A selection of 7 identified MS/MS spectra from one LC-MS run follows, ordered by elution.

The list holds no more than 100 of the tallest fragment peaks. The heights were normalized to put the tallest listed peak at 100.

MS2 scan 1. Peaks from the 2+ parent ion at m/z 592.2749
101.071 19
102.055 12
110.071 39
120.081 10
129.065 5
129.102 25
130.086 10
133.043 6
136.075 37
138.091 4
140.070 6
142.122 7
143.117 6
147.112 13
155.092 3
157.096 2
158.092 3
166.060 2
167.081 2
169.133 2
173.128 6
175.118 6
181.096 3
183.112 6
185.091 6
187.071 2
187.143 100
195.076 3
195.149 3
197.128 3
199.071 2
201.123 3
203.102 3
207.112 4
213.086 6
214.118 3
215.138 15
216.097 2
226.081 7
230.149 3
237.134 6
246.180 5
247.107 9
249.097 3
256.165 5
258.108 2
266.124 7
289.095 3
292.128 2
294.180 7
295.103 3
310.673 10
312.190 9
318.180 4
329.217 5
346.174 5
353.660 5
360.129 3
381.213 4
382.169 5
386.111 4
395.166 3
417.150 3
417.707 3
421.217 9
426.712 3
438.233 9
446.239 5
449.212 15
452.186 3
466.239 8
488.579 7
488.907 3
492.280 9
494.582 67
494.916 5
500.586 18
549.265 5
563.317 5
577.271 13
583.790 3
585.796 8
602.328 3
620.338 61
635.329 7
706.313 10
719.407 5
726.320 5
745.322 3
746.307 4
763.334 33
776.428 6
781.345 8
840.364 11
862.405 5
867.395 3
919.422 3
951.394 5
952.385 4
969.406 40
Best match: TIENC[+57.0215]QGSFK (99%)
Molecular formula: C49H78N14O18S
From protein: Eukaryotic translation initiation factor 2 subunit 1 (bma-eif-2alpha, A0A0H5S325)
Residues: 259-268
Order not shown by the fragments: T1-I2, C5-Q6
Fragment matches: 187.14 = a2; 969.41 = y8; 129.10 = y1-H2O; 101.07 = imm Q; 215.14 = b2; 147.11 = y1; 102.06 = imm E; 840.36 = y7; 120.08 = imm F; 130.09 = y1-NH3; 438.23 = y4; 294.18 = y2; 133.04 = imm C(cam); 726.32 = y6; 951.39 = y8-H2O; 549.27 = y5-NH3; 746.31 = b6; 952.39 = y8-NH3; 381.21 = y3; 197.13 = b2-H2O; 292.13 = int. GSF

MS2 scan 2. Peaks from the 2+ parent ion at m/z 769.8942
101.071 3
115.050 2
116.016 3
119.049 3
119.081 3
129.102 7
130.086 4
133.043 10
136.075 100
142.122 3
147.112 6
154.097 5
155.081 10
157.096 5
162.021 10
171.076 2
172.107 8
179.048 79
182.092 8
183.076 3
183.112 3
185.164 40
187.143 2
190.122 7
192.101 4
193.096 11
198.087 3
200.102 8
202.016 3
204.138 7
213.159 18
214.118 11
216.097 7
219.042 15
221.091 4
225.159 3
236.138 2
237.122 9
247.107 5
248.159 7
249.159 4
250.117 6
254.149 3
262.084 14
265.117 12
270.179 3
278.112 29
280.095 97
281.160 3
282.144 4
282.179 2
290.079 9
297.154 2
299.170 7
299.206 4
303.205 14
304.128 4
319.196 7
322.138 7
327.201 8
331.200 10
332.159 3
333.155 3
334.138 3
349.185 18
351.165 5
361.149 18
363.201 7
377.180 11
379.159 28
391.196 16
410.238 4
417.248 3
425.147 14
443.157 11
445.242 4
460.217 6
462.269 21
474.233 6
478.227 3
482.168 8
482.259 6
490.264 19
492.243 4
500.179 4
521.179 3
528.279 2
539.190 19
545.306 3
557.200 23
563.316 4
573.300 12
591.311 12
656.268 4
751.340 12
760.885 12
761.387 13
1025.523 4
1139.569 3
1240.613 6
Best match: QAVTNSQNTLYATK (99%)
Molecular formula: C65H107N19O24
From protein: Bm13662, isoform a (bma-hsp-6, A0A0H5S7C6)
Residues: 96-109
Order not shown by the fragments: Q1-A2, S6-L10
Fragment matches: 136.08 = imm Y; 761.39 = prec-H2O++ 13C; 760.89 = prec-H2O++; 200.10 = b2; 172.11 = a2; 182.09 = b2-H2O; 129.10 = y1-H2O; 299.17 = b3; 319.20 = y3; 248.16 = y2; 482.26 = y4; 1240.61 = y11; 147.11 = y1; 282.14 = b3-NH3; 130.09 = y1-NH3; 1025.52 = y9; 492.24 = int. NTLY; 101.07 = a1; 183.08 = b2-NH3; 281.16 = b3-H2O; 1139.57 = y10

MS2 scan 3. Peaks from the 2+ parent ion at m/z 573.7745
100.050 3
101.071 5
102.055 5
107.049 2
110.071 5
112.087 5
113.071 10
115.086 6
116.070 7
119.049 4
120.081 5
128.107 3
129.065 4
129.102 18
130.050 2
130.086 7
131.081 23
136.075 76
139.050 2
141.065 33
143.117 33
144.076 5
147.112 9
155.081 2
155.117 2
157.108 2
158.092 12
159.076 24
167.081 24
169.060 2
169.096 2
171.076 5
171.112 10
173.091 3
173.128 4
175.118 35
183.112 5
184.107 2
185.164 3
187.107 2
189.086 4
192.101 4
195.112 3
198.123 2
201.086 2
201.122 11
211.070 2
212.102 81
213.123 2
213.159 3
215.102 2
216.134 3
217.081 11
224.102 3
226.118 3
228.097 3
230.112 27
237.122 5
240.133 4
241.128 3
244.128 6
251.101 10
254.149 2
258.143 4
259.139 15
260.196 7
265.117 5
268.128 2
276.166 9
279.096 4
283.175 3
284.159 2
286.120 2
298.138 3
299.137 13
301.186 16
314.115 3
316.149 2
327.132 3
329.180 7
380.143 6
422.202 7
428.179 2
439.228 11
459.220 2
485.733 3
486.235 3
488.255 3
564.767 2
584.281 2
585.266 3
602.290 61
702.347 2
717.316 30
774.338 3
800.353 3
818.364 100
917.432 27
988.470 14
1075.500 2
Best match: ASAVTDYYTR (99%)
Molecular formula: C50H75N13O18
From protein: Pyruvate dehydrogenase E1 component subunit alpha (bma-pdha-1.2, A0A0I9N8T4)
Residues: 235-244
Order not shown by the fragments: none
Fragment matches: 818.36 = y6; 212.10 = b3-H2O; 136.08 = imm Y; 602.29 = y4; 175.12 = y1; 141.07 = b2-H2O; 143.12 = int. AV-CO; 717.32 = y5; 230.11 = b3; 917.43 = y7; 159.08 = b2; 131.08 = a2; 301.19 = a4; 259.14 = y2-NH3; 988.47 = y8; 299.14 = int. YY-CO; 158.09 = y1-NH3; 439.23 = y3; 201.12 = int. VT; 217.08 = int. TD; 171.11 = int. AV; 251.10 = int. DY-CO; 276.17 = y2; 329.18 = b4; 422.20 = y3-NH3; 380.14 = int. TDY; 183.11 = int. VT-H2O; 112.09 = imm R-NH3; 265.12 = int. YT; 237.12 = int. YT-CO; 173.13 = int. VT-CO; 279.10 = int. DY; 189.09 = int. TD-CO; 258.14 = int. SAV; 240.13 = int. SAV-H2O; 298.14 = int. VTD-H2O; 486.24 = y8-H2O++ 13C; 485.73 = y8-H2O++; 585.27 = y4-NH3; 327.13 = int. YY; 800.35 = y6-H2O; 316.15 = int. VTD; 584.28 = y4-H2O; 157.11 = y1-H2O; 428.18 = int. YYT; 564.77 = prec-H2O++; 459.22 = y7++; 1075.50 = y9

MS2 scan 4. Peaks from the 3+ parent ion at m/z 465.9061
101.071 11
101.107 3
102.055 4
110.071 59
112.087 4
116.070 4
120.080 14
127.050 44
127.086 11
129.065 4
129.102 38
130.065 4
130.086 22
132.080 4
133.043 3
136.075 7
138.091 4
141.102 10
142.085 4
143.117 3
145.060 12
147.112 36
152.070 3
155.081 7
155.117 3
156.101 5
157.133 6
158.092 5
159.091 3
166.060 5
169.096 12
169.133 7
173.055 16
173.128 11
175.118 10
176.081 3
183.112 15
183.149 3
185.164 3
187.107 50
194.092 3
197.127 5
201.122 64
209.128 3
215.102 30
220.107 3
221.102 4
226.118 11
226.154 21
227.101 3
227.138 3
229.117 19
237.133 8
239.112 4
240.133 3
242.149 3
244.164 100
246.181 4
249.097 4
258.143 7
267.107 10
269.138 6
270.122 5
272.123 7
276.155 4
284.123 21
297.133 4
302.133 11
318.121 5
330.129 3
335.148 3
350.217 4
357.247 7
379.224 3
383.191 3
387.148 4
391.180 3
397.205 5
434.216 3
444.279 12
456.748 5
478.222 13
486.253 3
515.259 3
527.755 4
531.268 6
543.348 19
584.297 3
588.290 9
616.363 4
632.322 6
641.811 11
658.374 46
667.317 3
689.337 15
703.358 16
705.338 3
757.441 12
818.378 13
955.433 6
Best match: LDIVHETGPVC[+57.0215]R (99%)
Molecular formula: C59H98N18O19S
Order not shown by the fragments: none
Fragment matches: 201.12 = a2; 110.07 = imm H; 229.12 = b2; 689.34 = y6; 818.38 = y7; 478.22 = y8++; 641.81 = y11++; 175.12 = y1; 588.29 = y5; 955.43 = y8; 531.27 = y4; 158.09 = y1-NH3; 318.12 = y2-NH3; 102.06 = imm E; 527.76 = y9++; 350.22 = int. IVH; 112.09 = imm R-NH3; 335.15 = y2; 133.04 = imm C(cam); 434.22 = y3; 584.30 = y10++

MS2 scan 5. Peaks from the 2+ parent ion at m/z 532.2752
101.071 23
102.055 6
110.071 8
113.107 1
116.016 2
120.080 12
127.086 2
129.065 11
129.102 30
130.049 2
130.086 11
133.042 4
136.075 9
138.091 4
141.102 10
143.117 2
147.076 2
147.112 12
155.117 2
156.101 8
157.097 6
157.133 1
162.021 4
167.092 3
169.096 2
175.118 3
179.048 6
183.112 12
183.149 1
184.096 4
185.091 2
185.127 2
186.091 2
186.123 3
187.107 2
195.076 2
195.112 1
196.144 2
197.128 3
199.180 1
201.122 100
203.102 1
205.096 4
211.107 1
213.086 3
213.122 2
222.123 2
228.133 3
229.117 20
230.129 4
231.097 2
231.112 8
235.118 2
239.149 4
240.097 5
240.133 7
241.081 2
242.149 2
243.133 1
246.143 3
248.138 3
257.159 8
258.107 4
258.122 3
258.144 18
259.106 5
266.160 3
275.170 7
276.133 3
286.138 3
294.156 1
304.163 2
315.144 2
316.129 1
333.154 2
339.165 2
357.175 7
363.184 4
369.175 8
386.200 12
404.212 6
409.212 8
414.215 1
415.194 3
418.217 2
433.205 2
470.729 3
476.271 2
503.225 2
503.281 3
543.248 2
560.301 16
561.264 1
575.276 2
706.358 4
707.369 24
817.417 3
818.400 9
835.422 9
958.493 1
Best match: DLQFGVEQK (99%)
Molecular formula: C47H74N12O16
From protein: Pyruvate kinase (Bma-pyk-1, A0A0K0JAY7)
Residues: 253-261
Order not shown by the fragments: D1-L2
Fragment matches: 201.12 = a2; 129.10 = y1-H2O; 707.37 = y6; 101.07 = imm Q; 229.12 = b2; 258.14 = y2-NH3; 560.30 = y5; 120.08 = imm F; 386.20 = y3-H2O; 147.11 = y1; 130.09 = y1-NH3; 818.40 = y7-NH3; 835.42 = y7; 409.21 = y7-H2O++; 257.16 = y2-H2O; 275.17 = y2; 357.18 = b3; 102.06 = imm E; 157.10 = int. GV; 404.21 = y3; 240.10 = int. EQ-H2O; 205.10 = int. FG; 258.11 = int. EQ; 276.13 = int. QF; 286.14 = int. GVE; 503.28 = y4; 248.14 = int. QF-CO; 817.42 = y7-H2O; 339.17 = b3-H2O; 242.15 = int. LQ; 304.16 = int. FGV; 543.25 = b5-H2O; 433.21 = int. FGVE; 418.22 = y7++; 333.15 = int. QFG; 211.11 = b2-H2O; 561.26 = b5

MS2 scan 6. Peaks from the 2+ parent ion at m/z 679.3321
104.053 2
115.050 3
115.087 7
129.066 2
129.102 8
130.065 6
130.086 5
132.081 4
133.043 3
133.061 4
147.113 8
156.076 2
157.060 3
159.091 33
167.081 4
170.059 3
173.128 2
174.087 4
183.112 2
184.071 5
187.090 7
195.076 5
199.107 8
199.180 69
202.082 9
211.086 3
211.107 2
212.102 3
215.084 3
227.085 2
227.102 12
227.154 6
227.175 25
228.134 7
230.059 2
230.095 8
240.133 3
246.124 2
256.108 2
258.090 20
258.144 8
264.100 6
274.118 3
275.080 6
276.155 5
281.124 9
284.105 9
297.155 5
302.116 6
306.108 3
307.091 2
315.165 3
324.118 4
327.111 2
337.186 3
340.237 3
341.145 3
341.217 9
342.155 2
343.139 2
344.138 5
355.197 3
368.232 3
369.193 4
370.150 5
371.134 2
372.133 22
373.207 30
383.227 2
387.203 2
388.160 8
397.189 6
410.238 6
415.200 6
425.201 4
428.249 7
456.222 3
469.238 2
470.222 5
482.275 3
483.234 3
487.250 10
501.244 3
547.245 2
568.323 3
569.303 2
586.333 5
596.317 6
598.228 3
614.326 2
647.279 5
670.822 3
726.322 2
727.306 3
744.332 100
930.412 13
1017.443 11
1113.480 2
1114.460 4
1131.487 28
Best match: IINSWPC[+57.0215]NPEK (99%)
Molecular formula: C60H92N16O18S
From protein: Phosphoenolpyruvate carboxykinase [GTP] (bma-pck-1, A0A0J9XT10)
Residues: 276-286
Order not shown by the fragments: none
Fragment matches: 744.33 = y6; 199.18 = a2; 159.09 = imm W; 373.21 = y3; 1131.49 = y9; 227.18 = b2; 372.13 = int. PC[+57.0215]N; 258.09 = int. PC[+57.0215]; 930.41 = y7; 227.10 = int. PE; 1017.44 = y8; 487.25 = y4; 202.08 = int. NS; 341.22 = b3; 230.10 = int. PC[+57.0215]-CO; 199.11 = int. PE-CO; 147.11 = y1; 129.10 = y1-H2O; 388.16 = int. NSW; 258.14 = y2-H2O; 228.13 = int. IN; 428.25 = b4; 596.32 = b5-H2O; 275.08 = int. C[+57.0215]N; 410.24 = b4-H2O; 370.15 = int. NSW-H2O; 586.33 = a5; 647.28 = y5; 130.09 = y1-NH3; 276.16 = y2; 184.07 = int. NS-H2O; 470.22 = y4-NH3; 297.16 = int. INS-H2O; 174.09 = int. NS-CO; 1114.46 = y9-NH3; 598.23 = int. PC[+57.0215]NPE; 315.17 = int. INS; 212.10 = int. NP; 274.12 = int. SW; 727.31 = y6-NH3; 501.24 = int. INSW; 670.82 = prec-NH3++; 341.15 = int. NPE; 133.04 = imm C(cam); 355.20 = y3-H2O; 614.33 = b5; 256.11 = int. SW-H2O; 246.12 = int. SW-CO; 726.32 = y6-H2O; 469.24 = y4-H2O; 1113.48 = y9-H2O

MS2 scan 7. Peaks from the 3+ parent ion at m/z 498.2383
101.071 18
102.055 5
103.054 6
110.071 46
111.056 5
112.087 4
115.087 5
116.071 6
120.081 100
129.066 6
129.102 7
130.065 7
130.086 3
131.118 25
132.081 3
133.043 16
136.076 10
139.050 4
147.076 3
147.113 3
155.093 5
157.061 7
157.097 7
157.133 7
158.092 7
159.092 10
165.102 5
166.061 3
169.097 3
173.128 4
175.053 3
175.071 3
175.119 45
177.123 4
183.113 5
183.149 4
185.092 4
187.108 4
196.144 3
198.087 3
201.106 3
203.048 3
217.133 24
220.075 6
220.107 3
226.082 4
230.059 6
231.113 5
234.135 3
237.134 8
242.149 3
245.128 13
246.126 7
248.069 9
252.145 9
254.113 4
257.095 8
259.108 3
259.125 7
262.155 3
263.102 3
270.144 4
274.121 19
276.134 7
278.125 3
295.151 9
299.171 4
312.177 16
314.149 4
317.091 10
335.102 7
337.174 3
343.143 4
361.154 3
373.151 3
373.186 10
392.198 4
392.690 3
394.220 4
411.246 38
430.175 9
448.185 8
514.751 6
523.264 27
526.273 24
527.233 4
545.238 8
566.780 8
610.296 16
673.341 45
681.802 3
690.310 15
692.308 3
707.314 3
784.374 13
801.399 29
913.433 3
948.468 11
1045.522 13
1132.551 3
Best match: IC[+57.0215]SSPFQFDVHR (99%)
Molecular formula: C66H97N19O19S
From protein: BMA-NOAH-1, isoform a (bma-noah-1, A0A0K0J6N4)
Residues: 120-131
Order not shown by the fragments: none
Fragment matches: 120.08 = imm F; 110.07 = imm H; 673.34 = y5; 175.12 = y1; 411.25 = y3; 801.40 = y6; 523.26 = y8++; 217.13 = int. PF-CO; 526.27 = y4; 274.12 = b2; 101.07 = imm Q; 312.18 = y2; 133.04 = imm C(cam); 610.30 = y10++; 690.31 = y11++; 784.37 = y6-NH3; 1045.52 = y8; 245.13 = int. PF; 948.47 = y7; 373.19 = int. PFQ; 317.09 = int. C[+57.0215]SS-H2O; 430.18 = b4-H2O; 295.15 = y2-NH3; 248.07 = int. C[+57.0215]S; 566.78 = y9++; 545.24 = b5; 448.19 = b4; 237.13 = int. VH; 246.13 = a2; 158.09 = y1-NH3; 276.13 = int. FQ; 335.10 = int. C[+57.0215]SS; 157.06 = int. SS-H2O; 157.10 = int. SP-CO; 230.06 = int. C[+57.0215]S-H2O; 514.75 = y8-NH3++; 220.08 = int. C[+57.0215]S-CO; 185.09 = int. SP; 112.09 = imm R-NH3; 394.22 = y3-NH3; 392.20 = y6-H2O++; 343.14 = b3-H2O; 147.08 = int. SS-CO; 175.07 = int. SS; 361.15 = b3; 263.10 = int. FD; 337.17 = y5++; 692.31 = b6; 681.80 = y11-NH3++; 1132.55 = y9; 392.69 = y6-NH3++

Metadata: Origin (species): Brugia malayi. Proteolytic enzyme: trypsin. How were the spectra acquired? On Q Exactive, using HCD.